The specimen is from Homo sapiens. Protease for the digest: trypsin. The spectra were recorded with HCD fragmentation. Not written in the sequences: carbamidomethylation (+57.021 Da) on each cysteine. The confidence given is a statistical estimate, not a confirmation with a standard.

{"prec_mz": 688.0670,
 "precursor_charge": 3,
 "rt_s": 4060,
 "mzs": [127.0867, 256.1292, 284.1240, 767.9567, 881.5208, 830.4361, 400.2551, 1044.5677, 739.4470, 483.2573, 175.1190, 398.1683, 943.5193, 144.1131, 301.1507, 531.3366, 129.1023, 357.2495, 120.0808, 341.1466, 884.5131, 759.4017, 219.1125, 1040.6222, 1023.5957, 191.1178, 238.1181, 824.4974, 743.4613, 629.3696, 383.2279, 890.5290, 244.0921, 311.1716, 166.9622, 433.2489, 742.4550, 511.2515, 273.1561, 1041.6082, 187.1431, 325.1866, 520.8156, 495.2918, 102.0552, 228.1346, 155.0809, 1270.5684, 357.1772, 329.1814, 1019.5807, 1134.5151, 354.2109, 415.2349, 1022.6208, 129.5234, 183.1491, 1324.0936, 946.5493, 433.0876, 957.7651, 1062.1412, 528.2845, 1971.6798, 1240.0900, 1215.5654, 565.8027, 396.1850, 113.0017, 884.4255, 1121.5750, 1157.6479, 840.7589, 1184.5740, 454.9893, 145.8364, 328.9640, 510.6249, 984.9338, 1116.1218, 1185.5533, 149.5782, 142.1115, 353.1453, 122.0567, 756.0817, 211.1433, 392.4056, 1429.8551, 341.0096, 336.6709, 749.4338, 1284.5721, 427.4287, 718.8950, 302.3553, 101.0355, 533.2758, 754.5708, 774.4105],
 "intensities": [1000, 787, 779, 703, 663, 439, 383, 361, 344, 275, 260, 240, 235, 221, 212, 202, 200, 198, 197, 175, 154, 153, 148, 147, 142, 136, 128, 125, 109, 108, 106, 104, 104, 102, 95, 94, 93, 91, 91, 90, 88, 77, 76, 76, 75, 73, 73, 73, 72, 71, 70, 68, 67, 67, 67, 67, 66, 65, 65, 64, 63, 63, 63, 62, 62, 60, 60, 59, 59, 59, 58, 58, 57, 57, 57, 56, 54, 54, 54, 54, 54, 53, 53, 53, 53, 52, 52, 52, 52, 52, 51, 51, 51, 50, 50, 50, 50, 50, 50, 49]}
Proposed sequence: (carb)-KEGGLGPLNIPLLADVTRR (probable, 90%)
Formula: C90H156N28O27; Mass error: +4.7 ppm; Matched intensity: 41%; Protein: Peroxiredoxin-2 (PRDX2, P32119); Organism: Homo sapiens; Order not fixed by the main ion series: K1-E2, P7-I10, P11-D15, V16-R18
Fragment ions:
- y1, 175.1190
- y4, 531.3366
- y9, 1040.6222
- y9^2+, 520.8156
- y13^2+, 739.4470
- y14^2+, 767.9567
- y15^2+, 824.4974
- y17^2+, 881.5208
- b2, 301.1507
- y9-H2O, 1022.6208
- y9-NH3, 1023.5957
- b2-NH3, 284.1240
- b3-NH3, 341.1466
- b4-NH3, 398.1683
- b5-NH3, 511.2515
- b5-NH3^2+, 256.1292
- a1, 144.1131
- a2, 273.1561
- int. GGL, 228.1346
- int. EGG, 244.0921
- int. PLN, 325.1866
- int. EGGL, 357.1772
- immonium E, 102.0552